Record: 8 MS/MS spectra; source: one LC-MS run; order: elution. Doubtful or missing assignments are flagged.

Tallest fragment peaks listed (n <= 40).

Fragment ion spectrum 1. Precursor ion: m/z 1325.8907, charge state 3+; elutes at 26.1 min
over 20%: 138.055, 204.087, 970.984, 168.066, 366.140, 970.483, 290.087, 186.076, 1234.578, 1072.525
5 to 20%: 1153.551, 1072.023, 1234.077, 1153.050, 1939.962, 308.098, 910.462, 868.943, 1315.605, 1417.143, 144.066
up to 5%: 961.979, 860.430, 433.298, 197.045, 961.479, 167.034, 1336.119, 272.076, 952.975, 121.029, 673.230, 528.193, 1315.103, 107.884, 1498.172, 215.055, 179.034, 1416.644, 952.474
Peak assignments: nothing assigned
Likeliest peptide: unknown

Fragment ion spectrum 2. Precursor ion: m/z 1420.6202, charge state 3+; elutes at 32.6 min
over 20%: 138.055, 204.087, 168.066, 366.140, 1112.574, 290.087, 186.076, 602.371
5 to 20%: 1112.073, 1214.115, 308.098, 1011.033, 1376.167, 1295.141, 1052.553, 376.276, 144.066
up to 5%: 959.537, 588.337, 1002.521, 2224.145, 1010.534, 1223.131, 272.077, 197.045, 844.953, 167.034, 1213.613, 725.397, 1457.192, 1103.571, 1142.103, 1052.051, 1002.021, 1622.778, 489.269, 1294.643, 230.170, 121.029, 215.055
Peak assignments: ox HexNAc fragment (138.055), ox HexNAc fragment (144.066), ox HexNAc-2H2O (168.066), ox HexNAc-H2O (186.076), ox HexNAc (204.087), intact tag (230.170), ox HexHexNAc (366.140), y1 (376.276), b2 (489.269), b3 (588.337), y3 (602.371), b4 (725.397), Y0 2+ (1010.534), Y0 2+ isotope (1011.033), Y1 2+ (1112.073), Y1 2+ isotope (1112.574), Y2 2+ (1213.613), Y2 2+ isotope (1214.115), Y3 2+ (1294.643), Y3 2+ isotope (1295.141)
Likeliest peptide: (tmt)-C(cam)VVHYENSTVPEK(tmt) with an N-glycan of about 2239 Da, composition not settled, taking the precursor as the M+1 isotope peak
Chance of being right: 0.90

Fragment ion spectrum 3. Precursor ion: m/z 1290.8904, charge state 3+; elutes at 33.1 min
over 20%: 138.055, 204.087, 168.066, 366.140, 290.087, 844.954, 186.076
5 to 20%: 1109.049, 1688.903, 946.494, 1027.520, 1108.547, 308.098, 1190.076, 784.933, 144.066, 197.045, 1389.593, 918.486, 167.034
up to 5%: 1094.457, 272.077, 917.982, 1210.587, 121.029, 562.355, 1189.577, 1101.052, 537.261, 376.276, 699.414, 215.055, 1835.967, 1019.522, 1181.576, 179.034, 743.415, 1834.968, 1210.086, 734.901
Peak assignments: ox HexNAc fragment (138.055), ox HexNAc fragment (144.066), ox HexNAc-2H2O (168.066), ox HexNAc-H2O (186.076), ox HexNAc (204.087), ox NeuGc-H2O (290.087), ox NeuGc (308.098), ox HexHexNAc (366.140), y1 (376.276), y2 (562.355), y3 (699.414), Y0 2+ (743.415), Y1 2+ (844.954), Y1+Fuc 2+ (917.982), Y1+Fuc 2+ isotope (918.486), Y2 2+ (946.494), Y2+Fuc 2+ (1019.522), Y3 2+ (1027.520), Y4 2+ (1108.547), Y4 2+ isotope (1109.049), Y5 2+ (1189.577), Y5 2+ isotope (1190.076), Y1 (1688.903), Y1+Fuc (1834.968), Y1+Fuc isotope (1835.967)
Likeliest peptide: (tmt)-EN(HexNAc4Hex5Fuc1NeuGc2)NSIHWK(tmt) isolated at M+2
Chance of being right: 0.90

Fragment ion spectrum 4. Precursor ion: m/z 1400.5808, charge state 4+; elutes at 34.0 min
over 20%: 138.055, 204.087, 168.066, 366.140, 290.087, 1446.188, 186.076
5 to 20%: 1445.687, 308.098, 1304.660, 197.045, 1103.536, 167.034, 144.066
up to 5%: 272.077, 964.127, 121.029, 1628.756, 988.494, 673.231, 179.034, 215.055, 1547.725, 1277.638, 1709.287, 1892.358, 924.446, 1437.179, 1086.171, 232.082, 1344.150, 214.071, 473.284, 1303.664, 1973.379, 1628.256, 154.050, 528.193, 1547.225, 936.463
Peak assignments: nothing assigned
Likeliest peptide: unknown

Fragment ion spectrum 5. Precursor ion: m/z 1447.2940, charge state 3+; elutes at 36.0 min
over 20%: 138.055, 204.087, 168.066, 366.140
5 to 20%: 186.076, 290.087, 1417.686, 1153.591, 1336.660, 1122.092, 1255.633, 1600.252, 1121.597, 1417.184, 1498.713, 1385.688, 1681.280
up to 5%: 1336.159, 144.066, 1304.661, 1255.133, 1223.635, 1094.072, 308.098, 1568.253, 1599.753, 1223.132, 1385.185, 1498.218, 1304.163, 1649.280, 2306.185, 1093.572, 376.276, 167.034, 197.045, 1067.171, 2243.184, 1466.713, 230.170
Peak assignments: nothing assigned
Likeliest peptide: no peptide assigned

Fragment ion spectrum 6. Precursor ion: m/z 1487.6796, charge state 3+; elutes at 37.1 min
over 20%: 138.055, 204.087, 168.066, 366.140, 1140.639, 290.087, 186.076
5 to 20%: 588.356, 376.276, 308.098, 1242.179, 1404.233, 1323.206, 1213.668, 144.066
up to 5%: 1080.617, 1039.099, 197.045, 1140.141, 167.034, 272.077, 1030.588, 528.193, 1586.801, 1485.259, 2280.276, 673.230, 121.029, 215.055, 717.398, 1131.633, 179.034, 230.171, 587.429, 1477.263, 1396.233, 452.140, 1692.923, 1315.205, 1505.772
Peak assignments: ox HexNAc fragment (138.055), ox HexNAc fragment (144.066), ox HexNAc-2H2O (168.066), ox HexNAc-H2O (186.076), ox HexNAc (204.087), intact tag (230.171), ox NeuGc-H2O (290.087), ox NeuGc (308.098), ox HexHexNAc (366.140), y1 (376.276), ox Hex2HexNAc (528.193), b1 (587.429), y3 (588.356), y4 (717.398), Y0 2+ (1039.099), Y1 2+ (1140.639), Y1+Fuc 2+ (1213.668), Y2 2+ (1242.179), Y2+Fuc 2+ (1315.205), Y3 2+ (1323.206), Y4 2+ (1404.233), Y5 2+ (1485.259), Y1 (2280.276)
Likeliest peptide: (tmt)-K(tmt)ITAN(HexNAc4Hex5Fuc1NeuGc2)STWEPDK(tmt) isolated at M+1
Chance of being right: 0.90

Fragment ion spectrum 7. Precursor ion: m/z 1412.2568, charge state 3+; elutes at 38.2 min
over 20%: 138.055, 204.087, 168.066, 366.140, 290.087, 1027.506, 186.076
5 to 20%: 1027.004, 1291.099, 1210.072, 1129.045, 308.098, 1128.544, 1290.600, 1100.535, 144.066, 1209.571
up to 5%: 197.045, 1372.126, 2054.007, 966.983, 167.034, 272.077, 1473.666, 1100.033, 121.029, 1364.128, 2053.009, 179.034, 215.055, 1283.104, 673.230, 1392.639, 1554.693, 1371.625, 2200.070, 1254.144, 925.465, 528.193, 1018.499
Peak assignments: nothing assigned
Likeliest peptide: not identified

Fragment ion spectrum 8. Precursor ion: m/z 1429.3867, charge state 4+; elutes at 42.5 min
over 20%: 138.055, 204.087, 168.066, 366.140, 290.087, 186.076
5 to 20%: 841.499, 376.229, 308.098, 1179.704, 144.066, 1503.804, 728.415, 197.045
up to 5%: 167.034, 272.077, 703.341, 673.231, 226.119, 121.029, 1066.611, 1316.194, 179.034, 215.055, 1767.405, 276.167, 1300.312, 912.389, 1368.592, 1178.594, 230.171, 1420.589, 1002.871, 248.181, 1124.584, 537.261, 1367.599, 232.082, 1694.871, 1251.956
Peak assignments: nothing assigned
Likeliest peptide: not identified

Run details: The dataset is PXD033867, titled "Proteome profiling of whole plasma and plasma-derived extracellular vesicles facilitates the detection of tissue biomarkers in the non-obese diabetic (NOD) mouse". The material is from Mus musculus. Plasma depleted of albumin, transferrin and IgG, TMT 10-plex labelled, peptides fractionated by HiRIEF (IPG 3-10), then LC-MS/MS on Q Exactive HF. Peptides were produced with trypsin as the protease. Data were collected with HCD fragmentation on Q Exactive HF.